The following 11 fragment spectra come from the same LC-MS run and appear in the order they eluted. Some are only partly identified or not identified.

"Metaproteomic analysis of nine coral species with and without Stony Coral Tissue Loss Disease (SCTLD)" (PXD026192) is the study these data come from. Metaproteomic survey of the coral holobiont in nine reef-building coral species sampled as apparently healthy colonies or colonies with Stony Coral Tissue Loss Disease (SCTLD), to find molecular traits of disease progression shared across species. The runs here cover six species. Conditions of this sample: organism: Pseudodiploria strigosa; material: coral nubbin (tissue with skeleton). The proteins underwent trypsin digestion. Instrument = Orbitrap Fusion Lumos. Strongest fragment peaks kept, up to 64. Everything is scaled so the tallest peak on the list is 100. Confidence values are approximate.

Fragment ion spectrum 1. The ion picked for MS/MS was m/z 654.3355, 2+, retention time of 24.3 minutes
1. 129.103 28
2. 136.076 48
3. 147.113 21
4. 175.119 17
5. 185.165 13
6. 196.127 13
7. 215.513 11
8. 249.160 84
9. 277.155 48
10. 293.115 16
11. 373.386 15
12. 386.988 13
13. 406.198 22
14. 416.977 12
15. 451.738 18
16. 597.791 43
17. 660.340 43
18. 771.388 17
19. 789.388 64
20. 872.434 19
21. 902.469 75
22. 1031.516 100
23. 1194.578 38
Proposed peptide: IYELENENKR (0.95)
Observed mass: 1306.656 Da
Peaks accounted for:
* 1031.516 = y8+
* 249.160 = a2+
* 902.469 = y7+
* 789.388 = y6+
* 136.076 = Y immonium
* 277.155 = b2+
* 660.340 = y5+
* 597.791 = y9++
* 1194.578 = y9+
* 406.198 = b3+
* 451.738 = y7++
* 175.119 = y1+
* 293.115 = int. YE

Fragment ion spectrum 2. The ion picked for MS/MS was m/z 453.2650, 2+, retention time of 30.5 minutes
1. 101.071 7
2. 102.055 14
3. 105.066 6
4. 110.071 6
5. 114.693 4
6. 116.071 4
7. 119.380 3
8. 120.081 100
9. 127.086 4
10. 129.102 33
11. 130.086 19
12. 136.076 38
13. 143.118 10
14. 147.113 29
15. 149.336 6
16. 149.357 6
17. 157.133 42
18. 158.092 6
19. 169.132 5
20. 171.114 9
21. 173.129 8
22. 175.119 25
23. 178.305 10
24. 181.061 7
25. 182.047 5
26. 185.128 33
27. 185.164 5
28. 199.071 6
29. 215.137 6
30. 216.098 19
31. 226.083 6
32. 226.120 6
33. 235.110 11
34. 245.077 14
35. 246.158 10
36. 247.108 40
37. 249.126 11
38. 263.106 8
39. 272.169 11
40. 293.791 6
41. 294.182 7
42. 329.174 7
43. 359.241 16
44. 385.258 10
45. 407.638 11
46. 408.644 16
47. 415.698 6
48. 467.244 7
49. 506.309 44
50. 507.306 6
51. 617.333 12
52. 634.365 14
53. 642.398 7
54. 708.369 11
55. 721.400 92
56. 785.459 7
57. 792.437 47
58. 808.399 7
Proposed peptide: LASQFIAR (0.99)
Observed mass: 904.515 Da
Peaks accounted for:
* 120.081 = F immonium
* 721.400 = y6+
* 792.437 = y7+
* 506.309 = y4+
* 157.133 = a2+
* 185.128 = b2+
* 175.119 = y1+
* 216.098 = int. SQ
* 359.241 = y3+
* 634.365 = y5+
* 246.158 = y2+
* 101.071 = Q immonium
* 158.092 = y1-NH3+

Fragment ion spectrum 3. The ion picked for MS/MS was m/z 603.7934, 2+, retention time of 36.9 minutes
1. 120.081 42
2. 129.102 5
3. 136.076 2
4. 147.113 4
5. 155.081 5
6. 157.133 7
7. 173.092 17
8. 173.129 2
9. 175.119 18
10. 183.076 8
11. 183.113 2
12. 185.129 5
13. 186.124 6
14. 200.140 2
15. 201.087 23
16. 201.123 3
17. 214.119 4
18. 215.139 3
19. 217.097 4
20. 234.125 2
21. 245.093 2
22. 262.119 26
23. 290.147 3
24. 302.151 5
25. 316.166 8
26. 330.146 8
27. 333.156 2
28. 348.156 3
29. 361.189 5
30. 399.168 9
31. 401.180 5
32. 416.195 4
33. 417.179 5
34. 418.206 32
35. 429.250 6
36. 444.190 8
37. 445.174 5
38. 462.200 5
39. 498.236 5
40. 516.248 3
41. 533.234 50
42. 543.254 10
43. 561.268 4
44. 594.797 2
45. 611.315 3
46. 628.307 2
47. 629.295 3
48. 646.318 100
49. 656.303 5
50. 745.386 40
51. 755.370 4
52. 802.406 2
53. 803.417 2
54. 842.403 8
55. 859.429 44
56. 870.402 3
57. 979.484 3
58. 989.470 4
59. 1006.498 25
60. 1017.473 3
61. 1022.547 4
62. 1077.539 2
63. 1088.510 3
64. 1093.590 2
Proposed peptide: EAFNVIDQDR (0.99)
Observed mass: 1205.572 Da
Peaks accounted for:
* 646.318 = y5+
* 533.234 = y4+
* 859.429 = y7+
* 120.081 = F immonium
* 745.386 = y6+
* 418.206 = y3+
* 262.119 = int. FN
* 1006.498 = y8+
* 201.087 = b2+
* 175.119 = y1+
* 173.092 = a2+
* 543.254 = b5-H2O+
* 842.403 = y7-NH3+
* 330.146 = b3-H2O+
* 183.076 = b2-H2O+
* 444.190 = b4-H2O+
* 186.124 = int. NV-CO
* 445.174 = b4-NH3+
* 462.200 = b4+
* 361.189 = int. FNV
* 401.180 = y3-NH3+
* 989.470 = y8-NH3+
* 214.119 = int. NV
* 561.268 = b5+
* 629.295 = y5-NH3+
* 348.156 = b3+
* 290.147 = y2+
* 234.125 = int. FN-CO
* 628.307 = y5-H2O+
* 1077.539 = y9+
* 333.156 = int. AFN

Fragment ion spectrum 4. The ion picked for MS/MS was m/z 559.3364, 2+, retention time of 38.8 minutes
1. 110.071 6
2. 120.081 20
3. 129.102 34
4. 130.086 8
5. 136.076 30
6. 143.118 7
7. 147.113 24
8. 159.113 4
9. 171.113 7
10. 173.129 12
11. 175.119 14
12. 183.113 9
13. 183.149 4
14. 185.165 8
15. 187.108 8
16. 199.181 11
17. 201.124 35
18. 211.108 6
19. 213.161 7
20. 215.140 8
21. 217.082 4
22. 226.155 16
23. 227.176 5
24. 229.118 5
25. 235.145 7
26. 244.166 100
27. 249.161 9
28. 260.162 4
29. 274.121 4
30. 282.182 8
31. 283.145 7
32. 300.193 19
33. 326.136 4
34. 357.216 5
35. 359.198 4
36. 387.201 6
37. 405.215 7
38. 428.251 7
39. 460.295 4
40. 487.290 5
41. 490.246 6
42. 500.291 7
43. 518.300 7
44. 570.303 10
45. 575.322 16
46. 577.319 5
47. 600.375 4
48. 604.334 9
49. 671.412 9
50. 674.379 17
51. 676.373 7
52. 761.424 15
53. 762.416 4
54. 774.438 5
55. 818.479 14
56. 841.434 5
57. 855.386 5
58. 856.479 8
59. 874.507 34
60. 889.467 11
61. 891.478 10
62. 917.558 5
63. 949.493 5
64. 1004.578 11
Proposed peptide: SIVAFLKDPK (0.95)
Observed mass: 1116.658 Da
Peaks accounted for:
* 244.166 = y2+
* 201.124 = b2+
* 874.507 = b8+
* 129.102 = y1-H2O+
* 147.113 = y1+
* 120.081 = F immonium
* 300.193 = b3+
* 226.155 = y2-H2O+
* 818.479 = y7+
* 173.129 = a2+
* 183.113 = b2-H2O+
* 282.182 = b3-H2O+
* 130.086 = y1-NH3+
* 185.165 = int. IV-CO
* 143.118 = int. VA-CO
* 500.291 = b5-H2O+
* 518.300 = b5+
* 213.161 = int. IV
* 171.113 = int. VA
* 917.558 = y8+
* 357.216 = int. LKD
* 487.290 = y4+
* 359.198 = y3+
* 600.375 = y5+
* 460.295 = int. AFLK

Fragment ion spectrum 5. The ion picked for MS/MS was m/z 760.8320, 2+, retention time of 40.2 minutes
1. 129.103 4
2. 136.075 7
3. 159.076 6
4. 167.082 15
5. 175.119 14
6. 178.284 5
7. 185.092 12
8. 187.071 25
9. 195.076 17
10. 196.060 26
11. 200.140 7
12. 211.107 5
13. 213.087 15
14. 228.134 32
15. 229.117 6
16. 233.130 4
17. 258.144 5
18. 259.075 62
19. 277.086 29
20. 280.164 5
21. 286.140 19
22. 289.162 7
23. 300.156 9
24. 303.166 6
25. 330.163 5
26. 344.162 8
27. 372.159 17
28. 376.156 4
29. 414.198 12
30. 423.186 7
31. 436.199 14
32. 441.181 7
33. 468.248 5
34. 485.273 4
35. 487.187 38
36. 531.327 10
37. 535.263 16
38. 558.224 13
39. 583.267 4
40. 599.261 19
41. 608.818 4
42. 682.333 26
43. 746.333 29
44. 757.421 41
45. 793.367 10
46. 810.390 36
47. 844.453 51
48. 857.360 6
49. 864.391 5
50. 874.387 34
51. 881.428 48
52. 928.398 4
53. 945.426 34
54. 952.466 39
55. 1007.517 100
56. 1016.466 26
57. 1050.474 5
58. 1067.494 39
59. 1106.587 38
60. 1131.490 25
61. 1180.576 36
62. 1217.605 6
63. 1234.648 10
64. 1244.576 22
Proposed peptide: EM(+15.99)LDAAQFYM(+15.99)NR (0.99)
Observed mass: 1519.649 Da
Peaks accounted for:
* 259.075 = b2-H2O+
* 881.428 = y7-CH4SO+
* 1067.494 = y9-CH4SO+
* 952.466 = y8-CH4SO+
* 487.187 = b4-H2O+
* 810.390 = y6-CH4SO+
* 1180.576 = y10-CH4SO+
* 874.387 = y6+
* 945.426 = y7+
* 746.333 = y5+
* 277.086 = b2+
* 1016.466 = y8+
* 682.333 = y5-CH4SO+
* 1131.490 = y9+
* 1244.576 = y10+
* 599.261 = y4+
* 372.159 = b3-H2O+
* 535.263 = y4-CH4SO+
* 213.087 = b2-CH4SO+
* 175.119 = y1+
* 436.199 = y3+
* 558.224 = b5-H2O+
* 300.156 = int. LDA
* 289.162 = y2+
* 136.075 = Y immonium
* 857.360 = y6-NH3+
* 376.156 = int. M(+15.99)LD
* 928.398 = y7-NH3+

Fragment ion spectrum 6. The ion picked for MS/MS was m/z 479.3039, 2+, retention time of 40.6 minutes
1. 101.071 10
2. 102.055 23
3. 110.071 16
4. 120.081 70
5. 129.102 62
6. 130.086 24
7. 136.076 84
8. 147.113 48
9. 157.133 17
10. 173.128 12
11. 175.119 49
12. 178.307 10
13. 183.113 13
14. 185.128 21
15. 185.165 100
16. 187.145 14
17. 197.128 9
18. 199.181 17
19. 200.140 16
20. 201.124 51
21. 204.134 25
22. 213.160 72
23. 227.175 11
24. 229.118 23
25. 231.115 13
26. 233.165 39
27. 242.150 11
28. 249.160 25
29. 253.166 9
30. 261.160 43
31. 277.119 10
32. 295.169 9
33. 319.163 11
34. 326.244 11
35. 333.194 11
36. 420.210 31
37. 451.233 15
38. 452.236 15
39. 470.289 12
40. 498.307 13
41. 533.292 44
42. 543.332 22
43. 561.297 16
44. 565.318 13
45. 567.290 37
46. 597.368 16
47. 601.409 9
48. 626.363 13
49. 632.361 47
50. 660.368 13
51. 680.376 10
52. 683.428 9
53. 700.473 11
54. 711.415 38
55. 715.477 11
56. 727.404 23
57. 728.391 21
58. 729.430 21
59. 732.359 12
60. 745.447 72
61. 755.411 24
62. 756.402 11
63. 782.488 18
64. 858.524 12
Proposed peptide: VLIVLTDGK (0.25); else VLIVITDGK (0.25); else VLLVLTDGK (0.25); else VLLVITDGK (0.25)
Leucine and isoleucine cannot be told apart here.
Observed mass: 956.593 Da
Peaks accounted for (top candidate):
* 185.165 = a2+
* 213.160 = b2+
* 745.447 = y7+
* 129.102 = y1-H2O+
* 147.113 = y1+
* 632.361 = y6+
* 533.292 = y5+
* 420.210 = y4+
* 204.134 = y2+
* 130.086 = y1-NH3+
* 858.524 = y8+
* 319.163 = y3+
* 326.244 = b3+

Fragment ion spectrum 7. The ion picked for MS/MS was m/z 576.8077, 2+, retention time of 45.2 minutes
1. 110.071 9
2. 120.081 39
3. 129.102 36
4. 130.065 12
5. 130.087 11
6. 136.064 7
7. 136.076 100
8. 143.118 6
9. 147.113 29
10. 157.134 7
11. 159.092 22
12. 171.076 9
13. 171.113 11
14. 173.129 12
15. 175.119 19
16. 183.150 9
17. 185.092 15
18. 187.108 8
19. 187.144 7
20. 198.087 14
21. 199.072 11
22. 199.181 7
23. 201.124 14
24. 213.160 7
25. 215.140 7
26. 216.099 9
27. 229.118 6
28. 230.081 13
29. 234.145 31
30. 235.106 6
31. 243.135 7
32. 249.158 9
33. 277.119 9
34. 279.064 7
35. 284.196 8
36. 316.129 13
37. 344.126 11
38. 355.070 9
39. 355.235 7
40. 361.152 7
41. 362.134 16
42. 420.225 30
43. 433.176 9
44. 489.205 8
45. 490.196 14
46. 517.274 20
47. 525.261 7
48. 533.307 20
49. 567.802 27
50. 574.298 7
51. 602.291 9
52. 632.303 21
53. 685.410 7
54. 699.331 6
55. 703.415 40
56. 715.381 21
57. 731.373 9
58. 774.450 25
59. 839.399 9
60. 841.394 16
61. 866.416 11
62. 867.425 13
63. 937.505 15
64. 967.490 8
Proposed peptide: QSYAGLLWSK (0.99)
Observed mass: 1151.601 Da
Peaks accounted for:
* 136.076 = Y immonium
* 703.415 = y6+
* 129.102 = y1-H2O+
* 234.145 = y2+
* 420.225 = y3+
* 147.113 = y1+
* 567.802 = prec-H2O++
* 774.450 = y7+
* 159.092 = W immonium
* 715.381 = b7-H2O+
* 533.307 = y4+
* 362.134 = b3-NH3+
* 937.505 = y8+
* 198.087 = b2-H2O+
* 490.196 = b5-NH3+
* 130.087 = y1-NH3+
* 199.072 = b2-NH3+
* 171.113 = int. GL
* 602.291 = b6-H2O+
* 216.099 = b2+
* 433.176 = b4-NH3+
* 489.205 = b5-H2O+
* 284.196 = int. GLL
* 685.410 = y6-H2O+
* 355.235 = int. AGLL
* 361.152 = b3-H2O+
* 235.106 = int. YA
* 143.118 = int. GL-CO

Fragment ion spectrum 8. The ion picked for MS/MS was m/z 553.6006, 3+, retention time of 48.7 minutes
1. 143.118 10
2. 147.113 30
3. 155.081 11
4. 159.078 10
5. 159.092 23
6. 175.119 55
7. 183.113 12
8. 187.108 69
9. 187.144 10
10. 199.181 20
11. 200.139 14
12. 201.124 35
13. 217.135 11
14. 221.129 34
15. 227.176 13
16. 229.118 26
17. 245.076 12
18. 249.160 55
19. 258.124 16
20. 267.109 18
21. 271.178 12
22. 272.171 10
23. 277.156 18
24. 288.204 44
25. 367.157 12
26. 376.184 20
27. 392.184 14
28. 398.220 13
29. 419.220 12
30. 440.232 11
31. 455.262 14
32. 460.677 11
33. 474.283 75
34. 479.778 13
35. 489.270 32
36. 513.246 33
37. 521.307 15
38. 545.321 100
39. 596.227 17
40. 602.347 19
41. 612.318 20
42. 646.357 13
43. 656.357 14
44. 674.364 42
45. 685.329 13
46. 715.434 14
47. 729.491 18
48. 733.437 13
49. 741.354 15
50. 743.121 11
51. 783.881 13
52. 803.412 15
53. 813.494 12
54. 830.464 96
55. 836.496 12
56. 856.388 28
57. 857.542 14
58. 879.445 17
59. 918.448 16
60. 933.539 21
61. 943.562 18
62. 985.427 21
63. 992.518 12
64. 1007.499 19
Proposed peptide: FLHDVEDEEAWIR (0.99)
Observed mass: 1657.780 Da
Peaks accounted for:
* 545.321 = y4+
* 474.283 = y3+
* 175.119 = y1+
* 288.204 = y2+
* 674.364 = y5+
* 513.246 = b4+
* 856.388 = b7+
* 159.092 = W immonium
* 985.427 = b8+
* 612.318 = b5+
* 803.412 = y6+
* 741.354 = b6+
* 656.357 = y5-H2O+
* 398.220 = b3+
* 271.178 = y2-NH3+

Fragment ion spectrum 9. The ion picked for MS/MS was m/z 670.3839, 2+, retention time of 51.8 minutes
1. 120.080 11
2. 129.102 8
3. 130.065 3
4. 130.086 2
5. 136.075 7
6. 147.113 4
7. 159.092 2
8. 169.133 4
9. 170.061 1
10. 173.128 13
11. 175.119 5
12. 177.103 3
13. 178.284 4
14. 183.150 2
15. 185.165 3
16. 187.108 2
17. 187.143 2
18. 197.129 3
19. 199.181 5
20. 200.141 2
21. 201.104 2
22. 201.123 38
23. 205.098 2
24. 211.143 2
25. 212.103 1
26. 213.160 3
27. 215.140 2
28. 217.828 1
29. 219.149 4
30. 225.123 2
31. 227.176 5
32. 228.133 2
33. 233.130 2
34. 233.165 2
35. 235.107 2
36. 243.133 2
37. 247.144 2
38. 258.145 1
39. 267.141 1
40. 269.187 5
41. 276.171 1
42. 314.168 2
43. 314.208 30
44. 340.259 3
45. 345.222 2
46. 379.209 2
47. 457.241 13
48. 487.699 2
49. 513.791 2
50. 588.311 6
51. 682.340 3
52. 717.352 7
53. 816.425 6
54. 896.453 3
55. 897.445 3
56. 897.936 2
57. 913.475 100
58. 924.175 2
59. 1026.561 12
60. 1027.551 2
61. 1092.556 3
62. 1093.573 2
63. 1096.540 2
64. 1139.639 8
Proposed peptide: TVLLPVDNELAR (0.95)
Observed mass: 1338.753 Da
Peaks accounted for:
* 913.475 = y8+
* 201.123 = b2+
* 314.208 = b3+
* 173.128 = a2+
* 457.241 = y8++
* 1026.561 = y9+
* 1139.639 = y10+
* 717.352 = y6+
* 816.425 = y7+
* 227.176 = int. LL
* 199.181 = int. LL-CO
* 175.119 = y1+
* 169.133 = int. PV-CO
* 896.453 = y8-NH3+
* 197.129 = int. PV
* 185.165 = int. VL-CO
* 213.160 = int. VL
* 215.140 = int. EL-CO
* 183.150 = int. LP-CO
* 243.133 = int. EL
* 211.143 = int. LP
* 225.123 = int. EL-H2O

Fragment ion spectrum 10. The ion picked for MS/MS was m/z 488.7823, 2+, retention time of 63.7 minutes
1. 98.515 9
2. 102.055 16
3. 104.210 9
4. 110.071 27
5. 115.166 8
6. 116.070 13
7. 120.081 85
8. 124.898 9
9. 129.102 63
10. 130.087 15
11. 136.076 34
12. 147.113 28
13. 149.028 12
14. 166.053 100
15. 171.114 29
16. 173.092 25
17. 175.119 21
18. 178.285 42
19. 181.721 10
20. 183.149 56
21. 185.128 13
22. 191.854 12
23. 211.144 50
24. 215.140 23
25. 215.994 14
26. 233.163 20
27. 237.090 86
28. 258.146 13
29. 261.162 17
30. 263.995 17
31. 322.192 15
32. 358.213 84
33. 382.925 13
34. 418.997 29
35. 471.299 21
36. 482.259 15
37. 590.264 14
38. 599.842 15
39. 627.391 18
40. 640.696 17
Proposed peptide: no reliable match
Observed mass: 975.550 Da

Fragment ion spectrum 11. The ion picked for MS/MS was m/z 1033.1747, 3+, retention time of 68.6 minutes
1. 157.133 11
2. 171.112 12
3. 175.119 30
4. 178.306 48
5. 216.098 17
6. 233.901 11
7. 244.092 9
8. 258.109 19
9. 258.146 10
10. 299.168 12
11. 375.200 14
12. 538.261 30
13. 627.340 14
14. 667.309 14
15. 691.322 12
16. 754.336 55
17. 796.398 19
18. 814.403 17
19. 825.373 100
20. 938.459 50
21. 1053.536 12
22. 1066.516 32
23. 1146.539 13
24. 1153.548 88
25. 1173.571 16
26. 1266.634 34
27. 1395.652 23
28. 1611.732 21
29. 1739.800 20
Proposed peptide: EGALSSSTVGSIVGLQSEEISQIASEYAER (0.90)
Observed mass: 3096.502 Da
Peaks accounted for:
* 825.373 = y7+
* 1153.548 = y10+
* 754.336 = y6+
* 938.459 = y8+
* 1266.634 = y11+
* 1066.516 = y9+
* 538.261 = y4+
* 175.119 = y1+
* 1611.732 = y14+
* 1739.800 = y15+
* 258.109 = b3+
* 814.403 = b9-H2O+
* 216.098 = int. QS
* 667.309 = y5+
* 375.200 = y3+
* 171.112 = int. GL
* 258.146 = int. TVG